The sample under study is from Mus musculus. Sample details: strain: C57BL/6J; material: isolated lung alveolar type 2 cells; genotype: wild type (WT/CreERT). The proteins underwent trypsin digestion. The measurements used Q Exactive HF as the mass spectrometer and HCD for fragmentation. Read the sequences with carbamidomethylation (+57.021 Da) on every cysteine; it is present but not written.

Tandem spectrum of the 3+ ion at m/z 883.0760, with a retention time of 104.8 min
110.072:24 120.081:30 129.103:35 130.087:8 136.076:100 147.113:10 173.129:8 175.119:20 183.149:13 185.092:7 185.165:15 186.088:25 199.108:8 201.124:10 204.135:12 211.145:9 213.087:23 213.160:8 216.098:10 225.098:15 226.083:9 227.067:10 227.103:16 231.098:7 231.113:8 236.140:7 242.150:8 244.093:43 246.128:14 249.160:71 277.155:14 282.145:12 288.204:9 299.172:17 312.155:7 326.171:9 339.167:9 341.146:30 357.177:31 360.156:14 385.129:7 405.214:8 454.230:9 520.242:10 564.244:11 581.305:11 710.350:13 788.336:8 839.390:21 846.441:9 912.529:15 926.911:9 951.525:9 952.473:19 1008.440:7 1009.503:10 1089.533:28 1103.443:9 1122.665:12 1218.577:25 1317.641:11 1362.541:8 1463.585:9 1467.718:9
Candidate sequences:
1) YIQDIYSCGETVEHLEESTAFR	secure
Mods: only the fixed ones
Molecular formula: C115H171N29O41S
Calculated mass: 2646.1908 Da
Precursor mass error: +5.8 ppm
Intensity explained: 53%
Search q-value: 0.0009
Protein: Cell division cycle protein 23 homolog (Cdc23, Q8BGZ4)
Protein positions: 493-514
Neutral mass: 2646.206 Da
Fragment matches: imm(H) (110.072), imm(F) (120.081), imm(Y) (136.076), int(TV-CO) (173.129), y1 (175.119), int(TV) (201.124), int(ET-H2O) (213.087), int(QD-CO) (216.098), int(ET) (231.098), int(IQ) (242.150), int(QD) (244.093), a2 (249.160), b2 (277.155), int(IQD) (357.177), b3 (405.214), b4 (520.242), y5 (581.305), y6 (710.350), y7 (839.390), y8 (952.473), y9 (1089.533), y10 (1218.577), y11 (1317.641)